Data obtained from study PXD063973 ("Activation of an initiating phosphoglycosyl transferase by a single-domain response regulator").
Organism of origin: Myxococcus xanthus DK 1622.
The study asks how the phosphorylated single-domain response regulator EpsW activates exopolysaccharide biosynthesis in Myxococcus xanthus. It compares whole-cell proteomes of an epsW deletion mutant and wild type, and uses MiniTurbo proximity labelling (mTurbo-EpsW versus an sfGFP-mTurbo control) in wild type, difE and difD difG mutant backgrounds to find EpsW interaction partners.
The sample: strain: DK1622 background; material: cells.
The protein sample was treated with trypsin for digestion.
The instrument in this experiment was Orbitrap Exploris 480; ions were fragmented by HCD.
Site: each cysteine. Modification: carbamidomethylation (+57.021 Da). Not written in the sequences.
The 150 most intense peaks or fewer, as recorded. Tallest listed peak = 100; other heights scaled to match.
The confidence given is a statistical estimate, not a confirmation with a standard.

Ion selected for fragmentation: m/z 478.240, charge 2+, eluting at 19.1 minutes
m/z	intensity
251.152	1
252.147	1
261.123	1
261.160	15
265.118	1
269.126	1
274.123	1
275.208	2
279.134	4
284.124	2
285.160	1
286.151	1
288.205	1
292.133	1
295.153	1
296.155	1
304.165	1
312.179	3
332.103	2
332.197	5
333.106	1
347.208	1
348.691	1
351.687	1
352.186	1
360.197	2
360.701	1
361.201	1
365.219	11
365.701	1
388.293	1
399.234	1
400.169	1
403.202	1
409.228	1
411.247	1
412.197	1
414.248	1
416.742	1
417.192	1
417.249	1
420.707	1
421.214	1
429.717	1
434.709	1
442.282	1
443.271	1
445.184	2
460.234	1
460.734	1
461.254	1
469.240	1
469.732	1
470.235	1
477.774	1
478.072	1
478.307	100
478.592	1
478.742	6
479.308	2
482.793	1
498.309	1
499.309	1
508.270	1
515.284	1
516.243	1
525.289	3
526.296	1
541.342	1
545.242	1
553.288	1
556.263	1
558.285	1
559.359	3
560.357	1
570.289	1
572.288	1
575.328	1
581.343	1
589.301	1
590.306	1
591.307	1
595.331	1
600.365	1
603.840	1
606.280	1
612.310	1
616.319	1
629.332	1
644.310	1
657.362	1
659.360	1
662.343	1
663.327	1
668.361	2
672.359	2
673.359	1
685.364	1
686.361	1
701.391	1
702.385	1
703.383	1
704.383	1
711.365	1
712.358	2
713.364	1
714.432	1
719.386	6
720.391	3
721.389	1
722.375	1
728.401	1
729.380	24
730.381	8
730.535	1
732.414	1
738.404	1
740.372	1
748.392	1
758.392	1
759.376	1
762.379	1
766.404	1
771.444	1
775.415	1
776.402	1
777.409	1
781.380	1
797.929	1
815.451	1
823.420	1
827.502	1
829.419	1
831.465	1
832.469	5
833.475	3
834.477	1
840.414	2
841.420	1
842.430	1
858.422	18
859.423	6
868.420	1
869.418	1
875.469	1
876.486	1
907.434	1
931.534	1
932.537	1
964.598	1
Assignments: 312.179 y2; 411.247 y3; 525.289 y4; 672.359 y5; 729.380 y6; 858.422 y7; 429.717 y7^2+; 284.124 b3; 545.242 b5; 644.310 b6; 295.153 y2-NH3; 712.358 y6-NH3; 840.414 y7-H2O; 420.707 y7-H2O^2+; 469.240 precursor-H2O^2+; 469.732 precursor-NH3^2+; 470.235 precursor-NH3^2+ iso1; 526.296 y4 iso1; 673.359 y5 iso1; 713.364 y6-NH3 iso1; 730.381 y6 iso1; 841.420 y7-H2O iso1; 842.430 y7-H2O iso2; 859.423 y7 iso1
ID: PEGFNVHR
How sure: 0.99
Modifications: none; Bond coverage: 6 of 7; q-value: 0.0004; Protein's organism: Myxococcus xanthus; Cleavage: one end was not made by the enzyme; Order not shown by the fragments: H7-R8